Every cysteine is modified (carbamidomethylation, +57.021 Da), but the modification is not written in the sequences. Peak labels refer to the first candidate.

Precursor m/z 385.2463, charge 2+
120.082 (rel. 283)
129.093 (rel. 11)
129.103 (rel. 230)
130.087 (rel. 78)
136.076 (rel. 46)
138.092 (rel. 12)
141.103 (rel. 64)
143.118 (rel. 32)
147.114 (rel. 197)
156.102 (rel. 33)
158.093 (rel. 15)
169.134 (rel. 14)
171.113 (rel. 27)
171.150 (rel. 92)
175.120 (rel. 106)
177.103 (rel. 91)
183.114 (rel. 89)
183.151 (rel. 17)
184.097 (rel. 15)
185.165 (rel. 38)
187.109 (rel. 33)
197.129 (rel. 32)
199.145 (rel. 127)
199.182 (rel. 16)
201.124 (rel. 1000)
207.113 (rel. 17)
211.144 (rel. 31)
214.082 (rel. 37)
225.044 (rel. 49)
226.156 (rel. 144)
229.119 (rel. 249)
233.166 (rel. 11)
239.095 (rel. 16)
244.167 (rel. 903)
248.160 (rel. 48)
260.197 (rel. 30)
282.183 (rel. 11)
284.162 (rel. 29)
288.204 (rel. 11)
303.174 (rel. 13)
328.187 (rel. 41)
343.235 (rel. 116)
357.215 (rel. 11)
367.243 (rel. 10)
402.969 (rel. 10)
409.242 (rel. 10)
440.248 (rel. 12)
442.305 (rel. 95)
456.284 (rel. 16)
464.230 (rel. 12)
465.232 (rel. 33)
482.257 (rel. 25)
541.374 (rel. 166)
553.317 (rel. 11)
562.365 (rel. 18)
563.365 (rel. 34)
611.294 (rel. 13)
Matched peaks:
- y1, 147.114
- y2, 244.167
- y3, 343.235
- y4, 442.305
- y5, 541.374
- b2, 229.119
- b3, 328.187
- y1-H2O, 129.103
- y1-NH3, 130.087
- y2-H2O, 226.156
- b4-H2O, 409.242
- a2, 201.124
- int VP-CO, 169.134
- int VV-CO, 171.150
- int VP, 197.129
- int VV, 199.145
Rank 1: DLVVVPK
Chance of being right: 0.99
PTMs: none
Molecular formula: C36H64N8O10
Calculated monoisotopic mass: 768.4745 Da
Explained intensity: 71%
Bonds covered: 5 of 6
Precursor neutral mass: 768.478 Da

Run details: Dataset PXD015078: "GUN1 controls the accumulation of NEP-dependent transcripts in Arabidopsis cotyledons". Source organism: Arabidopsis thaliana. Soluble proteins from ground 6 DAS seedlings in HEPES buffer, short SDS-PAGE, in-gel trypsin digestion; nanoLC on a 40 cm C18 column, 60 min gradient, Q Exactive HF DDA (top 30). Sample details: strain: Col-0; genotype: wild type; material: seedlings (cotyledons); treatment: none (no lincomycin); time: 6 days after sowing; extract: soluble protein fraction. Protein digestion was performed with trypsin.